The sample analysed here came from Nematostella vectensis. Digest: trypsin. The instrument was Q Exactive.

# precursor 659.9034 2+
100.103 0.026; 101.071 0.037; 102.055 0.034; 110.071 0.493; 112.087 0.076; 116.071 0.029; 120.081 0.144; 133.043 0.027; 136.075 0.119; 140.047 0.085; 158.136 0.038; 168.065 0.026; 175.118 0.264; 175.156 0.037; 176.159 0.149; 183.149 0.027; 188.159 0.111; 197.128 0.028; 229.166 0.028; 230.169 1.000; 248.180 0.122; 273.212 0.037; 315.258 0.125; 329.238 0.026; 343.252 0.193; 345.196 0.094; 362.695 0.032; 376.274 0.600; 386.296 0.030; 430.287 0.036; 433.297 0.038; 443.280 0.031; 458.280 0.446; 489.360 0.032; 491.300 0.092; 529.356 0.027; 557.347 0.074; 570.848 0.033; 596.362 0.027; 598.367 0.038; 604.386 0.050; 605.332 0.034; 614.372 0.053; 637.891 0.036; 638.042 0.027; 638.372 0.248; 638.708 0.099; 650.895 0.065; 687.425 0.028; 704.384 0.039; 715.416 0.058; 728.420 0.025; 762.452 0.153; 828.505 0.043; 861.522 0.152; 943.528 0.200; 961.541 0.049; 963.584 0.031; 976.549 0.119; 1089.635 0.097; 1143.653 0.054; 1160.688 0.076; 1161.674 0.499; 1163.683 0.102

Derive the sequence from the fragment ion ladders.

Precursor neutral mass is 1317.792 Da (m/z 659.9034, charge state 2+).

y series, C-terminal end first, starting from the mass of water plus a proton (19.018):
y1 376.274: +357.256 = K(+229.16)
y2 491.300: +115.026 = D
y3 604.386: +113.086 = L/I
y5 762.452: +158.066 = a gap that may be A + S, or G + T (this step gives no order)
y6 861.522: +99.070 = V
y7 976.549: +115.027 = D
The last y ion falls 342.25 short of MH+, which corresponds to L/I with the terminal +229.16

b ladder, starting at 1.007 for a proton, read from the N-terminus:
b1 343.252: +342.245 = L/I with the terminal +229.16
b2 458.280: +115.028 = D
b3 557.347: +99.067 = V
b4 614.372: +57.025 = G
b5 715.416: +101.044 = T
b6 828.505: +113.089 = L/I
b7 943.528: +115.023 = D
(MH+ - H2O) less the final b ion: 357.26 = K(+229.16)

(+229.16)-LDVGTLDK(+229.16) is the matched peptide, and its calculated mass is 1317.791 Da. These steps cannot tell L from I.

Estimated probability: 0.99
Explained peaks:
cleaved tag 230.169
y1 376.274
b2 458.280
b7 943.528
b1 343.252
y5 762.452
y6 861.522
a1 315.258
y7 976.549
y2 491.300
b3 557.347
p-H2O^2+ 650.895
b5 715.416
b4 614.372
y3 604.386
b6 828.505
a2 430.287
y4-H2O 687.425
a3 529.356
b4-H2O 596.362